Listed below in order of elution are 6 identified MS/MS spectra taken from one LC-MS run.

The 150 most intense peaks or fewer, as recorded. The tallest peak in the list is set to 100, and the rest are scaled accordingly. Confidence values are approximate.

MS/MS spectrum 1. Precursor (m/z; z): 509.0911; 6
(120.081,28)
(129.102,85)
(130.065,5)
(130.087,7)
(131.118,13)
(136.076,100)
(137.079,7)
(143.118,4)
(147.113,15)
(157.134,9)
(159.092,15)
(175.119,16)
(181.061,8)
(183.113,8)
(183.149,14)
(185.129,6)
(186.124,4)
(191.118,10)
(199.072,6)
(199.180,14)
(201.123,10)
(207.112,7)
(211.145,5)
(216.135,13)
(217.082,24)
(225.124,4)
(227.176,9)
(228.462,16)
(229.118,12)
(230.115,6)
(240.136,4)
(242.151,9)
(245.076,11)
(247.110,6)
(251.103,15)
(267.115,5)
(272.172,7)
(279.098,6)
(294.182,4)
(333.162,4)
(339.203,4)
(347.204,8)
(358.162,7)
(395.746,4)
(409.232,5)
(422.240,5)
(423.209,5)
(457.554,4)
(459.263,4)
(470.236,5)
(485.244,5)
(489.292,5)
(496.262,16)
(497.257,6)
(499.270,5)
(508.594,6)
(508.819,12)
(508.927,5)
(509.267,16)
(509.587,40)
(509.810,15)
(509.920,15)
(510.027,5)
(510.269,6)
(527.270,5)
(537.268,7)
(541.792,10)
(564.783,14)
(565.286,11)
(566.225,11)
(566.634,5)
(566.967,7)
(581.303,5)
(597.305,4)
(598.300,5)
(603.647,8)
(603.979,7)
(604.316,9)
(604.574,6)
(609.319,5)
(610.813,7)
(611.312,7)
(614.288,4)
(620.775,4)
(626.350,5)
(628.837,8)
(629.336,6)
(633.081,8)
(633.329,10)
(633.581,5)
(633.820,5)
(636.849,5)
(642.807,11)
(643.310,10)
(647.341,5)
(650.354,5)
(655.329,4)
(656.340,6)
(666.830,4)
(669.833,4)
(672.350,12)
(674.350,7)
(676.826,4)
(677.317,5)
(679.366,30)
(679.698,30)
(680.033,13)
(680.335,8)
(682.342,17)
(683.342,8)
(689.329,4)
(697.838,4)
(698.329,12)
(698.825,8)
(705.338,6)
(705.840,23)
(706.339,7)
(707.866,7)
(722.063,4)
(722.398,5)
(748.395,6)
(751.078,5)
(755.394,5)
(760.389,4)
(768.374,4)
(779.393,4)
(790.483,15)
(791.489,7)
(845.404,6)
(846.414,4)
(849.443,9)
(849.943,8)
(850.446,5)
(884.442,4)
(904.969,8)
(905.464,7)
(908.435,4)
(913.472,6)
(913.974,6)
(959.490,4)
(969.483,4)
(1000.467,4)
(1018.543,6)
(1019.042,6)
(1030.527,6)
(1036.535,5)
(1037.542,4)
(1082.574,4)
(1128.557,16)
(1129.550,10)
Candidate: IDEYDYSKPIQGQQKKPFEEHWRK (confidence 99%)
Modified residues: none | Order not shown by the fragments: I1-D2, Y4-Y6, P9-I10, Q13-K15, P17-F18, W22-R23
What each peak is: immonium F = 120.08, y1-18 = 129.10, y1-17 = 130.09, immonium Y = 136.08, immonium Y isotope = 137.08, y1 = 147.11, immonium W = 159.09, a2 = 201.12, b2 = 229.12, internal-PIQ = 339.20, b3 = 358.16, y3 = 489.29, y8^2+ = 564.78, y8^2+ isotope = 565.29, y13^3+ = 566.63, y13^3+ isotope = 566.97, y14^3+ = 609.32, y4 = 626.35, y9^2+ = 628.84, y9^2+ isotope = 629.34, b11^2+ = 676.83, y16^3+ = 679.37, y16^3+ isotope = 679.70, y16^3+ 2nd isotope = 680.03, b12^2+ = 705.34, y17^3+ = 722.06, y17^3+ isotope = 722.40, y11-17^2+ = 748.40, y18^3+ = 751.08, y5 = 755.39, y13^2+ = 849.44, y13^2+ isotope = 849.94, y13^2+ 2nd isotope = 850.45, y6 = 884.44, y14-17^2+ = 904.97, y14-17^2+ isotope = 905.46, y14^2+ = 913.47, y14^2+ isotope = 913.97, y16^2+ = 1018.54, y16^2+ isotope = 1019.04, y8 = 1128.56

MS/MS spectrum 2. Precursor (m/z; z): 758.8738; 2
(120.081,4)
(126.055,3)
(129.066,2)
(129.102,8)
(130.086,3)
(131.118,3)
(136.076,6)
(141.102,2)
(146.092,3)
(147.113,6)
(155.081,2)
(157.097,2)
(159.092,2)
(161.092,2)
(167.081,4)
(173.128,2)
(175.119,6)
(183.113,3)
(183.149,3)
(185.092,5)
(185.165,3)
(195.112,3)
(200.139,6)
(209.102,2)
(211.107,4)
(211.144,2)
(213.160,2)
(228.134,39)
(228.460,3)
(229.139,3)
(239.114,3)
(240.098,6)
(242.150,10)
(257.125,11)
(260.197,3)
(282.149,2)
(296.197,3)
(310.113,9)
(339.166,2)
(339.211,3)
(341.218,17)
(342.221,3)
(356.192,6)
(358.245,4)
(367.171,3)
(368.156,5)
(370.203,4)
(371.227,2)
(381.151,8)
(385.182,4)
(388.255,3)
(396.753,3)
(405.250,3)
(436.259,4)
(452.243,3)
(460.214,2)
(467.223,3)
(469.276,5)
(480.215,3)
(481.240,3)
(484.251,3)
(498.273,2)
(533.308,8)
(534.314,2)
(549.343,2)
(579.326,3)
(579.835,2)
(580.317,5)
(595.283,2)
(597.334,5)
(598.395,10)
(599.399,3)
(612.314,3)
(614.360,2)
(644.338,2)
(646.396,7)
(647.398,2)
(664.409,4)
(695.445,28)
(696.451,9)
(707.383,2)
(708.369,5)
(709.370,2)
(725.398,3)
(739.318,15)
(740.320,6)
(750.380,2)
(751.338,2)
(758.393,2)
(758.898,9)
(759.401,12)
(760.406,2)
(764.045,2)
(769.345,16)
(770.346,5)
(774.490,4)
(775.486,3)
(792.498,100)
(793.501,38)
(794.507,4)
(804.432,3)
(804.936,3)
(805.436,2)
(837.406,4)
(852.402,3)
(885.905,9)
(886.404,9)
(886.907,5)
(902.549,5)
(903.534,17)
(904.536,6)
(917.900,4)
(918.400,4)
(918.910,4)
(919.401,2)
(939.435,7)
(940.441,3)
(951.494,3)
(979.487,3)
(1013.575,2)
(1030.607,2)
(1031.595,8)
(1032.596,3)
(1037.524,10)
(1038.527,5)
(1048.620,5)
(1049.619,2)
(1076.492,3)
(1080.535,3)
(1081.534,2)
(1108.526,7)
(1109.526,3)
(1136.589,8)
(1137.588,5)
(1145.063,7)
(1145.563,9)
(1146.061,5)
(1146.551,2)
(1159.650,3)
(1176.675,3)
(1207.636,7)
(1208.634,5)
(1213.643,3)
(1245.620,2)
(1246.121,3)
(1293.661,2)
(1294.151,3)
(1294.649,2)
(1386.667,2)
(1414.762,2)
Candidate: DGHAVSIEEYLQR (confidence 90%)
Modified residues: none | Order not shown by the fragments: D1-H3, S6-I7, Y10-Q12
What each peak is: immonium Y = 136.08, y1 = 175.12, b3 = 310.11, b4 = 381.15, b5 = 480.22, y4 = 579.33, y5 = 708.37, y5 isotope = 709.37, y6 = 837.41, y8 = 1037.52, y8 isotope = 1038.53, y9 = 1136.59, y9 isotope = 1137.59, y10 = 1207.64, y10 isotope = 1208.63
Probably mixed in: INLQQQPPPLQIK (2+, m/z 758.95): y1 = 147.11, b2 = 228.13, y2 = 260.20, b3 = 341.22, y3 = 388.26, b4 = 469.28, b5 = 597.33, y5 = 598.40, y6 = 695.45, y7 = 792.50, y9 = 1048.62, y10 = 1176.68

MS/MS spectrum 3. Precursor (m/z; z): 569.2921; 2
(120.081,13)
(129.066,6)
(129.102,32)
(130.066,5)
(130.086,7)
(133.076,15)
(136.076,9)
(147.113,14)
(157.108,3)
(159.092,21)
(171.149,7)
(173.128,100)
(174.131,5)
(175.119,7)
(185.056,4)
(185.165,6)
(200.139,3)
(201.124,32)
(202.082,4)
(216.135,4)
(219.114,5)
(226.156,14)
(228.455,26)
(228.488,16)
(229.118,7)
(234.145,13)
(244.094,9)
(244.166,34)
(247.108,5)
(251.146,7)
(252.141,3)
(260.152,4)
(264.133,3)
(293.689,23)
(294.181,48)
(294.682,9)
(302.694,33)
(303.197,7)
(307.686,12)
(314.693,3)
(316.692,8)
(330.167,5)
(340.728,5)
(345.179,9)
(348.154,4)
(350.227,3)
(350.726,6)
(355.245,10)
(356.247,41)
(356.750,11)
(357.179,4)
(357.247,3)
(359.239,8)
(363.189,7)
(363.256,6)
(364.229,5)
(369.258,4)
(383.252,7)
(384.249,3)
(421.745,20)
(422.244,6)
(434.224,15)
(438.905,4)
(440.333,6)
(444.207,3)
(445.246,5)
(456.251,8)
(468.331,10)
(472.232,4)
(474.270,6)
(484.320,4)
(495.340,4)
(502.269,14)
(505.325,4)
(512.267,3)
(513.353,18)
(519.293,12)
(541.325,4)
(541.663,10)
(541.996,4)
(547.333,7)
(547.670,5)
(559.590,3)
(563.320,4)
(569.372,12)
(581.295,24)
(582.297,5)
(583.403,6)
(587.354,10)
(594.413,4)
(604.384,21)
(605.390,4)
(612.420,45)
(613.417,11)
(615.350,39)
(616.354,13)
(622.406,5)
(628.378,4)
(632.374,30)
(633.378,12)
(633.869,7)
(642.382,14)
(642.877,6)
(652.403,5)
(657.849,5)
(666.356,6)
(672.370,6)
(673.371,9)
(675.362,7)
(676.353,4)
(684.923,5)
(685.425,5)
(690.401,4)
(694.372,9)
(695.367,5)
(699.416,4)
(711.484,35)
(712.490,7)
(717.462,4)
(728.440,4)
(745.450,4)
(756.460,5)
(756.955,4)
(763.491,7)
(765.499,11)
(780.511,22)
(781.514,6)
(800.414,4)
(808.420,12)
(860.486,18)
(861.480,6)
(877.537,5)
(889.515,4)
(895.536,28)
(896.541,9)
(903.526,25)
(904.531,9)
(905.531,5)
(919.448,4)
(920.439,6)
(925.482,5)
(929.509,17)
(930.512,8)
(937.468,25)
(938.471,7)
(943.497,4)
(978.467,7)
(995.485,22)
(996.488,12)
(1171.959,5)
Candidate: SLENIFAESK (confidence 99%)
Modified residues: none | Order not shown by the fragments: S1-L2
What each peak is: immonium F = 120.08, y1-18 = 129.10, y1-17 = 130.09, y1 = 147.11, a2 = 173.13, a2 isotope = 174.13, b2 = 201.12, y2-18 = 216.14, y2 = 234.15, b3 = 330.17, y3-18 = 345.18, internal-FAE = 348.15, internal-LEN = 357.18, y3 = 363.19, y4 = 434.22, b4 = 444.21, y5 = 581.30, y5 isotope = 582.30, y6 = 694.37, y7 = 808.42, y8-18 = 919.45, y8-17 = 920.44, y8 = 937.47, y8 isotope = 938.47

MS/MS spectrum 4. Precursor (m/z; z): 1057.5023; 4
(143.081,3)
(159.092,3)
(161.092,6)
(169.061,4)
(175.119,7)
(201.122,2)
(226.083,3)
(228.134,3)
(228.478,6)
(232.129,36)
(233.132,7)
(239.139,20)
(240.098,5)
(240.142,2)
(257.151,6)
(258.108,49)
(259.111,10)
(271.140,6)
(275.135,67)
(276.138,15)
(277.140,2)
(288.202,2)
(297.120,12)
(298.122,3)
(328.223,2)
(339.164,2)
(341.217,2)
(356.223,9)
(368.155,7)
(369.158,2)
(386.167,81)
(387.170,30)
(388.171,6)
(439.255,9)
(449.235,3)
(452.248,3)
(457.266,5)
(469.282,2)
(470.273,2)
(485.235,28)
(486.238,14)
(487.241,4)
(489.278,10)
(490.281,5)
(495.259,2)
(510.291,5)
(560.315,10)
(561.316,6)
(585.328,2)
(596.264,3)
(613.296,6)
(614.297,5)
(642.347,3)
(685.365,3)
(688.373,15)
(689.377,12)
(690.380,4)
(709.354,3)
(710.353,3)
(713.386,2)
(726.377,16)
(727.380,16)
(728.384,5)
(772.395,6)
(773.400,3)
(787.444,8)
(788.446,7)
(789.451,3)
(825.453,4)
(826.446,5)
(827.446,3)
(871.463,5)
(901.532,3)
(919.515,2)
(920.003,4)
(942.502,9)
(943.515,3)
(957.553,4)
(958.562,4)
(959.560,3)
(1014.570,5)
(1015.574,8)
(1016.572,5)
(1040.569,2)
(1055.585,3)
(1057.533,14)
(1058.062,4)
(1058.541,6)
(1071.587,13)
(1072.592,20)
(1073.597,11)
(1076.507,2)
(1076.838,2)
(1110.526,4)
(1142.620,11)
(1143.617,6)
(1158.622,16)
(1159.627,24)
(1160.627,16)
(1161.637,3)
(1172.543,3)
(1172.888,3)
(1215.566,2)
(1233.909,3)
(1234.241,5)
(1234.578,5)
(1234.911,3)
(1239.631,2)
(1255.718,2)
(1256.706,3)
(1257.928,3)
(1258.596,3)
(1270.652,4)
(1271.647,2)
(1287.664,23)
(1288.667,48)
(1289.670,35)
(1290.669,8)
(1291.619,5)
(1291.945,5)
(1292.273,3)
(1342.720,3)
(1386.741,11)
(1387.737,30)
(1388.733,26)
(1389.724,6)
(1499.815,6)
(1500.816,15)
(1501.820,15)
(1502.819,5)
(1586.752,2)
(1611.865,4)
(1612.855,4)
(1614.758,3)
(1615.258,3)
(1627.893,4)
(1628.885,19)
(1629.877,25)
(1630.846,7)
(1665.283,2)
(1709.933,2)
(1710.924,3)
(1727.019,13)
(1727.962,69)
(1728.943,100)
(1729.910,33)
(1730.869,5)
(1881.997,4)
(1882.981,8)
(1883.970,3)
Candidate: (+42.01)-TLVTAGGAWTGPGCWHEVKDEESSSEQSISIAVSHVNTSK (confidence 90%)
Modified residues: acetylation on the N-terminus | Order not shown by the fragments: T1-L2, W9-T10, G11-Q27, H35-V36, N37-K40
What each peak is: y3-18^2+ = 159.09, b2-18 = 239.14, b2-18 isotope = 240.14, b2 = 257.15, a3 = 328.22, b3 = 356.22, b4-18 = 439.26, y4 = 449.24, b4 = 457.27, b5-18 = 510.29, b6 = 585.33, b7 = 642.35, y6 = 685.37, b8 = 713.39, y14-17^2+ = 727.38, y7 = 772.40, y7 isotope = 773.40, y8 = 871.46, y9 = 942.50, y10 = 1055.59, y30^3+ = 1076.51, y30^3+ isotope = 1076.84, b21-18^2+ = 1110.53, y11 = 1142.62, y11 isotope = 1143.62, y35^3+ = 1233.91, y35^3+ isotope = 1234.24, y35^3+ 2nd isotope = 1234.58, y35^3+ 3rd isotope = 1234.91, y12 = 1255.72, y13 = 1342.72

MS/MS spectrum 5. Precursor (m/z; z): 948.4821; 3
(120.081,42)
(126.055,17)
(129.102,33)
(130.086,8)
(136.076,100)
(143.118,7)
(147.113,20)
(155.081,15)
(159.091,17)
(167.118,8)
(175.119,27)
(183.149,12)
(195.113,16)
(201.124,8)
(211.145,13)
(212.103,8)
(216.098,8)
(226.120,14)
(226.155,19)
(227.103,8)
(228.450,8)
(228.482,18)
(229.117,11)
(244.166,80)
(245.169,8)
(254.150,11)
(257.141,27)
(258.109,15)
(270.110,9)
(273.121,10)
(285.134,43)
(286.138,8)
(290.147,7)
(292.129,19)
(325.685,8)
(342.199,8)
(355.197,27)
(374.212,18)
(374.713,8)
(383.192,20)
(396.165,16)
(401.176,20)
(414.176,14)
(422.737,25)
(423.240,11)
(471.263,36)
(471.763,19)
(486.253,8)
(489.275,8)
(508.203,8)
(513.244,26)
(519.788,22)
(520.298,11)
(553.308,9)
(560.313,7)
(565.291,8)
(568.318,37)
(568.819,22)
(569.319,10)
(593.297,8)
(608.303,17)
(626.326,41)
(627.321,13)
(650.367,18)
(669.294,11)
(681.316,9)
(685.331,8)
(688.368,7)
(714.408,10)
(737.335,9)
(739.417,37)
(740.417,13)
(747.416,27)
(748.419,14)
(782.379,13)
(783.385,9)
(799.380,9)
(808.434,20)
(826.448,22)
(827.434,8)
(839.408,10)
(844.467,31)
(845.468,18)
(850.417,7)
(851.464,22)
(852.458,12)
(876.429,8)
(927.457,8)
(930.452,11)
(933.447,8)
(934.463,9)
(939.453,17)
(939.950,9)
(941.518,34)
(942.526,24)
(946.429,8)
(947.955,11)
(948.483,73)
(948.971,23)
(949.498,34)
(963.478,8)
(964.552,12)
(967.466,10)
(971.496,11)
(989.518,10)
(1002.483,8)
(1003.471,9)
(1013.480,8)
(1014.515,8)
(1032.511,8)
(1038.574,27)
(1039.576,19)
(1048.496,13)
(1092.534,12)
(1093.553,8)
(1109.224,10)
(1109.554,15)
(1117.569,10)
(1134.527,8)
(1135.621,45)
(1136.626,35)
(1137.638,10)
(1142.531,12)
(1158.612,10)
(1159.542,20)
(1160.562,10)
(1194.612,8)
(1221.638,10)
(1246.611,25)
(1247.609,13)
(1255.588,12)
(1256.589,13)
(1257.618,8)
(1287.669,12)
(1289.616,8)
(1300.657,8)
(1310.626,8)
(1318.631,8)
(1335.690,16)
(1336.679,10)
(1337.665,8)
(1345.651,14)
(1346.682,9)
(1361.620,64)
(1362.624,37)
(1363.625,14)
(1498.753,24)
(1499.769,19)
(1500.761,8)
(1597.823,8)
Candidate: HFEVLISYQEVYNEQIHDLLEPK (confidence 99%)
Modified residues: none | Order not shown by the fragments: H1-F2, D18-E21
What each peak is: immonium F = 120.08, y1-18 = 129.10, y1-17 = 130.09, immonium Y = 136.08, y1 = 147.11, y2-18 = 226.16, y2 = 244.17, y2 isotope = 245.17, a2 = 257.14, b2 = 285.13, b2 isotope = 286.14, y3-18 = 355.20, b3-18 = 396.17, b3 = 414.18, b8-18^2+ = 486.25, internal-FEVL = 489.28, internal-SYQE = 508.20, b4 = 513.24, b5 = 626.33, y6 = 714.41, b6 = 739.42, b6 isotope = 740.42, b7-18 = 808.43, b7 = 826.45, y7 = 851.46, b14^2+ = 876.43, prec^3+ = 948.48, y8 = 964.55, b8-18 = 971.50, b8 = 989.52, b9 = 1117.57, y10 = 1221.64, b10 = 1246.61, b10 isotope = 1247.61, b21^2+ = 1300.66, y11 = 1335.69, y12 = 1498.75, y12 isotope = 1499.77, y12 2nd isotope = 1500.76, y13 = 1597.82
Probably mixed in: DSENKGPAFVNPLIPESPEEEELFR (3+, m/z 948.46): y1 = 175.12, b9 = 946.43, y8 = 1048.50, b11 = 1159.54, b12 = 1256.59, y11 = 1361.62

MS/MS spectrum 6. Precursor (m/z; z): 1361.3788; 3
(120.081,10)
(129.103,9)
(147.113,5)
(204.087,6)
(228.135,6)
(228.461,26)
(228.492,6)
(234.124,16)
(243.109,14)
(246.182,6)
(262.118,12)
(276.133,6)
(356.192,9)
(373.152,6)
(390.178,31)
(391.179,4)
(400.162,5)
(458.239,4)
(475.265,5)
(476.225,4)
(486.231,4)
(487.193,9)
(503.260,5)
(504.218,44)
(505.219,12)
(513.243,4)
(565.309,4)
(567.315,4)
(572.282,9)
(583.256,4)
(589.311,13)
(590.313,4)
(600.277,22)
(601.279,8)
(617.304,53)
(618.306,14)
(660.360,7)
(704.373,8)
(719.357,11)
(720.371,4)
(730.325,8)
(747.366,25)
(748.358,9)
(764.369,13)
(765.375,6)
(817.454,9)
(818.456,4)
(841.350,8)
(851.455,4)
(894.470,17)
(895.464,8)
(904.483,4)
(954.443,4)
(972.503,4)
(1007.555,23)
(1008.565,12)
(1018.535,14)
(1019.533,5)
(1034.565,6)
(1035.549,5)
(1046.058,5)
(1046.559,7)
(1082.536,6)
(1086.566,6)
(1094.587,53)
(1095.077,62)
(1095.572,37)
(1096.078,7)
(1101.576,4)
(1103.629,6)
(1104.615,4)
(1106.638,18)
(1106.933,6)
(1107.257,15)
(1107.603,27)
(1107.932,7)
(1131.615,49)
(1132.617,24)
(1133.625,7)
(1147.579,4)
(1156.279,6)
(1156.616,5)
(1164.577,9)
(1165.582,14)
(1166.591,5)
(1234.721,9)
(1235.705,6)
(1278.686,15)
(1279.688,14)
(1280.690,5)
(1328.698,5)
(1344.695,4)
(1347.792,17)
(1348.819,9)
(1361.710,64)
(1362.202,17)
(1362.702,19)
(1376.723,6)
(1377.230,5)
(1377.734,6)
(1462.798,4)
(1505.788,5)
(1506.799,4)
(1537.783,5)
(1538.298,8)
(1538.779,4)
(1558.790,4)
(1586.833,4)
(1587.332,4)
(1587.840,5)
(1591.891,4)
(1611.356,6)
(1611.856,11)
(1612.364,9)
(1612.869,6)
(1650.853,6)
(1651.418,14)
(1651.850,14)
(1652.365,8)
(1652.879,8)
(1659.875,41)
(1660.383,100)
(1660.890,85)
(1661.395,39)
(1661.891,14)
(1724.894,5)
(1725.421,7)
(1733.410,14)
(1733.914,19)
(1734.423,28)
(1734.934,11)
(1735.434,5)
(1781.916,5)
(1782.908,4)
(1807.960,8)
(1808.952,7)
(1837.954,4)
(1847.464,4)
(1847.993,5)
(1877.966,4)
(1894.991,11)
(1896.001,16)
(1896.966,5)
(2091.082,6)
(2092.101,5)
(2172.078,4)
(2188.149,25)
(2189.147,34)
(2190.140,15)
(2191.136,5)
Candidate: NFQNIFPPSATLHLSNIPPSVSEEDLKVLFSSNGGVVK (confidence 99%)
Modified residues: none | Order not shown by the fragments: N1-F2, P8-L12, H13-N16, P19-V21, S22-E23, F30-S31, S32-V36
What each peak is: immonium F = 120.08, y1-18 = 129.10, y1 = 147.11, internal-NI = 228.14, a2 = 234.12, internal-QN = 243.11, y2 = 246.18, b2 = 262.12, internal-FQ = 276.13, internal-QNI = 356.19, b3-17 = 373.15, b3 = 390.18, b3 isotope = 391.18, a4 = 476.23, b4-17 = 487.19, internal-FQNI = 503.26, b4 = 504.22, b4 isotope = 505.22, internal-PPSATL = 567.32, a5 = 589.31, a5 isotope = 590.31, b5-17 = 600.28, b5-17 isotope = 601.28, b5 = 617.30, b5 isotope = 618.31, y7 = 660.36, b6 = 764.37, b6 isotope = 765.38, y9 = 894.47, y17^2+ = 904.48, y10 = 1007.56, y10 isotope = 1008.57, y20^2+ = 1046.06, y20^2+ isotope = 1046.56, y21^2+ = 1094.59, y11 = 1106.64, y12 = 1234.72, y13 = 1347.79, y26^2+ = 1376.72, y26^2+ isotope = 1377.23, y26^2+ 2nd isotope = 1377.73, y14 = 1462.80, y15 = 1591.89, y31^2+ = 1611.36, y31^2+ isotope = 1611.86, y31^2+ 2nd isotope = 1612.36, y31^2+ 3rd isotope = 1612.87, b15-17 = 1650.85, y32^2+ = 1659.88, y32^2+ isotope = 1660.38, y32^2+ 2nd isotope = 1660.89, y32^2+ 3rd isotope = 1661.40, y33-17^2+ = 1724.89, y33^2+ = 1733.41, y33^2+ isotope = 1733.91, y33^2+ 2nd isotope = 1734.42, y33^2+ 3rd isotope = 1734.93, b16 = 1781.92, b16 isotope = 1782.91, y17 = 1807.96, y17 isotope = 1808.95, y35-18^2+ = 1837.95, b17-17 = 1877.97, b17 = 1894.99, b17 isotope = 1896.00, y20 = 2091.08, y20 isotope = 2092.10, y21 = 2188.15, y21 isotope = 2189.15, y21 2nd isotope = 2190.14, y21 3rd isotope = 2191.14

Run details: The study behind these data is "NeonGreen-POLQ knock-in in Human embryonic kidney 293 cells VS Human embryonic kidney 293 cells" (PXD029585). Derived from Homo sapiens. Conditions of this sample: strain: HEK-293T; material: nuclear extract; extract: mNeonGreen-Trap immunoprecipitation. Proteins were digested with trypsin. Acquisition: HCD on Orbitrap Exploris 480.